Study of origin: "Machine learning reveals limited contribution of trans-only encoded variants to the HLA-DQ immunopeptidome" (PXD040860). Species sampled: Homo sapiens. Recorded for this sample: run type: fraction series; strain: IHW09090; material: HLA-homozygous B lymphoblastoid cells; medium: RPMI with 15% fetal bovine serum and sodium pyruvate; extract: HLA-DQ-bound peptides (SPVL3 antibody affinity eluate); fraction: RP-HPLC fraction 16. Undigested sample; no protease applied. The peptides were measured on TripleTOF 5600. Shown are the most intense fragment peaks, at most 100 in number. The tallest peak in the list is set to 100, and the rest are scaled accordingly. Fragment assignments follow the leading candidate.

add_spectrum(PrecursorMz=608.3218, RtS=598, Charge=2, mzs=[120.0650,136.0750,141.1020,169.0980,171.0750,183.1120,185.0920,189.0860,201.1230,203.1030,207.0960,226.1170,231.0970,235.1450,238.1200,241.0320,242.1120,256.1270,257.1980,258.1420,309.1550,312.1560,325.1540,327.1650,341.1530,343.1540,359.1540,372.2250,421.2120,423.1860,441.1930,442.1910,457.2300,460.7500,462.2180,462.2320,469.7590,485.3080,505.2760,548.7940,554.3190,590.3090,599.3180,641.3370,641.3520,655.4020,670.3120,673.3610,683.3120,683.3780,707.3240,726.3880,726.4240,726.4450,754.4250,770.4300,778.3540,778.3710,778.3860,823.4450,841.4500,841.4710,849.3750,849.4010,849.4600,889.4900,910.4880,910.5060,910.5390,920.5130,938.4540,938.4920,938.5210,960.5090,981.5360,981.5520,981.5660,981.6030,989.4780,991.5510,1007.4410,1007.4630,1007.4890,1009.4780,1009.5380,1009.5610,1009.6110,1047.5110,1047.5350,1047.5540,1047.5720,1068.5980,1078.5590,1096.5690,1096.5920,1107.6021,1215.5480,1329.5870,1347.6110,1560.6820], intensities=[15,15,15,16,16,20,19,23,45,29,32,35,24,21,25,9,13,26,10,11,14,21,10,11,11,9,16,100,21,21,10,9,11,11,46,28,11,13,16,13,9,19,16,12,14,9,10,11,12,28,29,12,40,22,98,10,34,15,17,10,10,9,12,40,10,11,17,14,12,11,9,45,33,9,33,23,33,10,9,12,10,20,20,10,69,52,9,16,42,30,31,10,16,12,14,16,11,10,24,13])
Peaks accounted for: 754.4250: b(8), 1009.5380: b(11), 462.2180: y(5), 938.4920: b(10), 1047.5350: y(11), 726.4240: a(8), 207.0960: y(2), 256.1270: b(3), 238.1200: b(3)-H2O, 189.0860: y(2)-H2O, 169.0980: b(2), 505.2760: b(11)²⁺, 599.3180: precursor-H2O²⁺, 1078.5590: b(12)-H2O, 141.1020: a(2), 120.0650: y(1), 309.1550: b(4)-H2O, 910.5060: a(10), 548.7940: b(12)²⁺, 641.3370: b(7), 991.5510: b(11)-H2O, 1096.5690: b(12), 920.5130: b(10)-H2O, 460.7500: b(10)-H2O²⁺, 889.4900: y(9), 327.1650: b(4), 469.7590: b(10)²⁺, 960.5090: y(10)
Proposed peptide: APSAARSLPSAST, 99%
Modified residues: none | Theoretical neutral mass: 1214.6255 Da | Intensity explained: 33% | Backbone bonds with an ion: 8 of 12 | Source protein: Charged multivesicular body protein 2b (CHMP2B, Q9UQN3) | Position in protein: 181-193